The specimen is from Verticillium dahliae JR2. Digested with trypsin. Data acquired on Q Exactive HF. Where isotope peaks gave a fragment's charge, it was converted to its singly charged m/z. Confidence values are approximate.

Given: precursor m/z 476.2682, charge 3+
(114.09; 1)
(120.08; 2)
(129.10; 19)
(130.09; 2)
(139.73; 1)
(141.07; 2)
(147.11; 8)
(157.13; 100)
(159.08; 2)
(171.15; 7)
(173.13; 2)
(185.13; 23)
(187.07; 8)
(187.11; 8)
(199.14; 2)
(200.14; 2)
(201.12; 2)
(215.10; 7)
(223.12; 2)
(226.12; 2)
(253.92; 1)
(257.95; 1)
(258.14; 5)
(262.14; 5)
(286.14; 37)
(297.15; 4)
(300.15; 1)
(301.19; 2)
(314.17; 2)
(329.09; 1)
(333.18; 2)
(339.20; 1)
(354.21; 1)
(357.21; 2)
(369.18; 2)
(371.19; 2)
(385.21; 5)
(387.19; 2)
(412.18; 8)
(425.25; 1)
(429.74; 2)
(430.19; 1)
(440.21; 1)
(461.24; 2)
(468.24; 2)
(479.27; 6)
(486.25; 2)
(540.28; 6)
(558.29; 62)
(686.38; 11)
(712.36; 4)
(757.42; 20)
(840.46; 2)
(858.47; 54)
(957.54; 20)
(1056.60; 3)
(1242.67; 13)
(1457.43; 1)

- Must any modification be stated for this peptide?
  None.

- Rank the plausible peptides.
  AIADVVTAKPGAADK - 0.99

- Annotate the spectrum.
  129.10  y1-H2O+
130.09  y1-NH3+
147.11  y1+
157.13  a2+
159.08  int(AD-CO)
171.15  int(VV-CO)
173.13  int(VT-CO)
185.13  b2+
187.07  int(AD)
187.11  int(DV-CO)
199.14  int(VV)
200.14  int(AK)
201.12  int(VT)
215.10  int(DV)
226.12  int(PGA)
262.14  y2+
286.14  int(ADV)
297.15  int(PGAA)
300.15  int(IAD)
301.19  int(TAK)
314.17  int(DVV)
333.18  y3+
371.19  b4+
385.21  int(ADVV)
387.19  y4-NH3+
412.18  int(PGAAD)
429.74  y9++
461.24  y5+
479.27  y10++
540.28  y6-H2O+
558.29  y6+
686.38  y7+
757.42  y8+
840.46  y9-H2O+
858.47  y9+
957.54  y10+
1056.60  y11+
1242.67  y13+

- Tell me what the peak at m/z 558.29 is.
  The m/z 558.29 peak is y6+, meaning the last 6 residues (PGAADK), charge 1+.

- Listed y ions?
  y1, y2, y3, y5, y6, y7, y8, y9, y10, y11 and y13.

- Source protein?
  Profilin (BJF96_g202, A0A444S5Q3), residues 46 to 60.

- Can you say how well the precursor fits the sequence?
  theoretical_mz=476.2682; error=0.0 ppm.